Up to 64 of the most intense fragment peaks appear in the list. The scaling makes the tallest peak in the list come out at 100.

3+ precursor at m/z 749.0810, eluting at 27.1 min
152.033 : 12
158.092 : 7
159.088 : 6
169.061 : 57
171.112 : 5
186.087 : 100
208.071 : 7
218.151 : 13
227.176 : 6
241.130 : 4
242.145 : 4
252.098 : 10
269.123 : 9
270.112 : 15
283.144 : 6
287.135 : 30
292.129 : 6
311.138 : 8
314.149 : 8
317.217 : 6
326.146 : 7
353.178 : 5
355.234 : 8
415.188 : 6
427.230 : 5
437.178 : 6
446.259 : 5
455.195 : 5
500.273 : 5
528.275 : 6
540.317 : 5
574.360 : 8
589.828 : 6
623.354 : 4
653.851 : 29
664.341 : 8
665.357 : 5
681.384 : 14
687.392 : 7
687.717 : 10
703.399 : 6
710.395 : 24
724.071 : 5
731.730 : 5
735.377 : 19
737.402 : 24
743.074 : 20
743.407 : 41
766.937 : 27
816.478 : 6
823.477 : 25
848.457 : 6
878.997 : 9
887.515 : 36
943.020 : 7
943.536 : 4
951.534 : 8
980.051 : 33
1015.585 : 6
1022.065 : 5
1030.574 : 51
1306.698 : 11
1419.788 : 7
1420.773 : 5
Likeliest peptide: GQTGQQLLLGAYQALEKEVAK
Estimated probability: 99%
Share of listed intensity explained: 76%; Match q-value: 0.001; Species: Akkermansia muciniphila; Observed mass: 2244.221 Da; Order taken from the database: G1-Q2, G10-A11, A20-K21
Peak identities: {"a2": 158.092, "b2-17": 169.061, "int(LG)": 171.112, "b2": 186.087, "y2": 218.151, "int(LL)": 227.176, "b3-18": 269.123, "b3-17": 270.112, "b3": 287.135, "int(YQ)": 292.129, "y3": 317.217, "b4-18": 326.146, "int(QLL)": 355.234, "int(GQQL)": 427.230, "y4": 446.259, "b5-17": 455.195, "int(LEKE)": 500.273, "y5": 574.360, "y10^2+": 589.828, "y12^2+": 653.851, "y6": 703.399, "y13^2+": 710.395, "precursor-18^3+": 743.074, "precursor-17^3+": 743.407, "y14^2+": 766.937, "y7": 816.478, "y15^2+": 823.477, "y16-17^2+": 878.997, "y8": 887.515, "y17-17^2+": 943.020, "y17^2+": 951.534, "y18^2+": 980.051, "y9": 1015.585, "y19-17^2+": 1022.065, "y19^2+": 1030.574, "y12": 1306.698, "y13": 1419.788}

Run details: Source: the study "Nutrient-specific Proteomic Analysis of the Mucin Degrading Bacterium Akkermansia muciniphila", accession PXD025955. Taxonomy: Akkermansia muciniphila ATCC BAA-835. Peptides were produced with trypsin as the protease.